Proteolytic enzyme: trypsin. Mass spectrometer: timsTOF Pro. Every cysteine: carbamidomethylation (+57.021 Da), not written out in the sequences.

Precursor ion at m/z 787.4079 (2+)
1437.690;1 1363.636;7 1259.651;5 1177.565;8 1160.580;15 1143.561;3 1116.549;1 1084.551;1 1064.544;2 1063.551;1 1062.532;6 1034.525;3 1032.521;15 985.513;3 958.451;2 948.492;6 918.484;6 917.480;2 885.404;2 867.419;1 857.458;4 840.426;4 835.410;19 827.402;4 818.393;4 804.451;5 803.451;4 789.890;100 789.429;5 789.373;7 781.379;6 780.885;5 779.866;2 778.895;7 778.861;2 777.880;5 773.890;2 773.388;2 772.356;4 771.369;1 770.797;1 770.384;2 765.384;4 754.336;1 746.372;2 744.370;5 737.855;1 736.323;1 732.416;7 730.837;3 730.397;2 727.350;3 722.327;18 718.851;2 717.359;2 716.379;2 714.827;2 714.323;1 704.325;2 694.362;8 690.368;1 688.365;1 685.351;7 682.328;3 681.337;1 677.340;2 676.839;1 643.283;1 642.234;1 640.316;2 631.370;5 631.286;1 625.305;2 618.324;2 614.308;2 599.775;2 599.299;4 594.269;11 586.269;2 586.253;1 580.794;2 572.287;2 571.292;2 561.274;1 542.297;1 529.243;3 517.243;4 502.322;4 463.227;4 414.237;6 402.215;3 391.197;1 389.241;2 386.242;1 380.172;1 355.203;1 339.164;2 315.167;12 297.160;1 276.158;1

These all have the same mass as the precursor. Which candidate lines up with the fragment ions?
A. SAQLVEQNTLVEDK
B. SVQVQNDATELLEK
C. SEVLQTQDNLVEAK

The answer is B.

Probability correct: 99%
Fragment annotation: y2 276.158, y3 389.241, y4 502.322, y5 631.370, y6 732.416, y7 803.451, y8 918.484, y9 1032.521, y10 1160.580, y10²⁺ 580.794, y11 1259.651, y12²⁺ 694.362, b3 315.167, b4 414.237, b5 542.297, b7 771.369, y10-NH3 1143.561, y10-NH3²⁺ 572.287, y12-H2O²⁺ 685.351, b3-H2O 297.160, b7-NH3 754.336, a4 386.242, precursor-NH3²⁺ 778.895